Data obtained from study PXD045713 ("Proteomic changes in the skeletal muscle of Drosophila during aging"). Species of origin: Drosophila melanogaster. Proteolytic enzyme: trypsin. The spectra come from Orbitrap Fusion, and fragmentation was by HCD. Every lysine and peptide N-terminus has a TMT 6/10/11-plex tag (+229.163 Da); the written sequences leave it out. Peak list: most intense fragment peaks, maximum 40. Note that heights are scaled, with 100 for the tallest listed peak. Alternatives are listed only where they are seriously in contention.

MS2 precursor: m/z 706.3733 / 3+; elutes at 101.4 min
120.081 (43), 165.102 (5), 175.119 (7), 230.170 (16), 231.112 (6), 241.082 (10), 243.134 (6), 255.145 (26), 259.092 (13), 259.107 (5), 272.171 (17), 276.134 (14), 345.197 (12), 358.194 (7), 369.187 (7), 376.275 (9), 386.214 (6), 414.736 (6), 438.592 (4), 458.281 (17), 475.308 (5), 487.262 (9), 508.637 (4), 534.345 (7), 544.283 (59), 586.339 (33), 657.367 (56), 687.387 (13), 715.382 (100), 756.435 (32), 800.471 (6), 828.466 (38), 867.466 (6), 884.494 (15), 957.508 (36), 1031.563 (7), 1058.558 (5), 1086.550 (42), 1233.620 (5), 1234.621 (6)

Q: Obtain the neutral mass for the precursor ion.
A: Mass (neutral) 2116.098 Da, computed as (m/z − 1.00728) × 3.

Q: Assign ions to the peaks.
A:
120.081: imm. F
175.119: y_1
230.170: cleaved tag
241.082: internal-EE-18
243.134: internal-EI
255.145: y_2-17
259.092: internal-EE
272.171: y_2
276.134: internal-FQ
345.197: b_1
369.187: y_3-17
386.214: y_3
458.281: b_2
487.262: y_4
544.283: y_5
586.339: b_3
657.367: y_6
687.387: a_4
715.382: b_4
756.435: y_7
800.471: a_5
828.466: b_5
867.466: y_8-17
884.494: y_8
957.508: b_6
1031.563: y_9
1058.558: a_7
1086.550: b_7
1233.620: b_8
1234.621: b_8 isotope

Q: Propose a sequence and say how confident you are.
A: DLQEIEEFQVLGTNPR
Conf.: confident

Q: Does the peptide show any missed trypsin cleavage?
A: No, none.